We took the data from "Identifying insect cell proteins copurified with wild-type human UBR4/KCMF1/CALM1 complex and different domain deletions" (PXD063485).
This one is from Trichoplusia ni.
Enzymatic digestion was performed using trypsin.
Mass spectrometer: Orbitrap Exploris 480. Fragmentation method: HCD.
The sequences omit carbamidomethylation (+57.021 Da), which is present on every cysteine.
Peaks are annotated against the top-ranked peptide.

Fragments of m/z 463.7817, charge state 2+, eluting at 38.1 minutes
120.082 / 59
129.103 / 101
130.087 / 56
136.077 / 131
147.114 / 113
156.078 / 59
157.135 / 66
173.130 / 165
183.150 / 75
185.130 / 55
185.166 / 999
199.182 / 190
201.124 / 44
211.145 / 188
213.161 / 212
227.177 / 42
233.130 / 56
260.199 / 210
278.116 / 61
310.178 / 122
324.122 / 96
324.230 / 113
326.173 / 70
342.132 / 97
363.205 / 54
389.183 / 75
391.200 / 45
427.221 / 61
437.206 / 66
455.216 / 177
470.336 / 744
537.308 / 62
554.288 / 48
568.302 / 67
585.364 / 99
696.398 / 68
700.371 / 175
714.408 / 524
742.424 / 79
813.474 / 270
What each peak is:
147.114 y1 +K
260.199 y2 +I
470.336 y4 +PL
585.364 y5 +D
714.408 y6 +E
813.474 y7 +V
213.161 b2 +LV
554.288 b5 +EDP
129.103 y1-H2O
130.087 y1-NH3
696.398 y6-H2O
185.166 a2
183.150 int PL-CO
199.182 int LI-CO
211.145 int PL
227.177 int LI
324.122 int EDP-H2O
324.230 int PLI
326.173 int DPL
342.132 int EDP
455.216 int EDPL
Putative peptide: LVEDPLIK
P(correct): 99%
Calculated monoisotopic mass: 925.5484 Da; Error: +0.4 ppm; Taxon: Trichoplusia ni; Residues the ladder does not order: none